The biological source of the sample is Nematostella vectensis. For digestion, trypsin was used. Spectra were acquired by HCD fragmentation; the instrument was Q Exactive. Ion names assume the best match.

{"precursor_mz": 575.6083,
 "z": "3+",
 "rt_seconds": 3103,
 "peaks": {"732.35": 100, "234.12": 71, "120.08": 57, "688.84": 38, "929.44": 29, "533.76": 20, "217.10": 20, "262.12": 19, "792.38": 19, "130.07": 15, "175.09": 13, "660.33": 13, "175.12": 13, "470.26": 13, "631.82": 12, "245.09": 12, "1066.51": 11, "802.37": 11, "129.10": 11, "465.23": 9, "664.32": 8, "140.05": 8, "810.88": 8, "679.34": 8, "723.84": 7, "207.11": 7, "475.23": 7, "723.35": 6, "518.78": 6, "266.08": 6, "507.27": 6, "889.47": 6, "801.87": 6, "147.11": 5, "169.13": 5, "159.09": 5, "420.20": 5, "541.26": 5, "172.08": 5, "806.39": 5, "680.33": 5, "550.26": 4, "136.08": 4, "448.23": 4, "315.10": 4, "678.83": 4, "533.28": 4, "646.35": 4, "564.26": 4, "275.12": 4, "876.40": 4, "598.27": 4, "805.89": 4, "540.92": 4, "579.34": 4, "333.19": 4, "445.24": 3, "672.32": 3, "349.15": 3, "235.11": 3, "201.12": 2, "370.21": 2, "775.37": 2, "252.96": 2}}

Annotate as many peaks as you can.
175.12: y1+; 420.20: y3+; 533.28: y4+; 664.32: y5+; 792.38: y6+; 929.44: y7+; 465.23: y7++; 1066.51: y8+; 533.76: y8++; 631.82: y10++; 660.33: y11++; 688.84: y12++; 732.35: y13++; 805.89: y14++; 262.12: b2+; 349.15: b3+; 775.37: y6-NH3+; 680.33: y12-NH3++; 723.35: y13-H2O++; 723.84: y13-NH3++; 245.09: b2-NH3+; 234.12: a2+; 207.11: int FS-CO; 217.10: int FS-H2O; 235.11: int FS; 275.12: int HH; 120.08: imm F; 806.39: y14++ isotope

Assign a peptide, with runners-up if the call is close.
1. NFSGGPVHHQMLNMR | near certain, 99%

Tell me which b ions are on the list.
b2 and b3.

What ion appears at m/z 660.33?
For m/z 660.33, the assignment is y11++: the last 11 residues (GPVHHQMLNMR), charge 2+.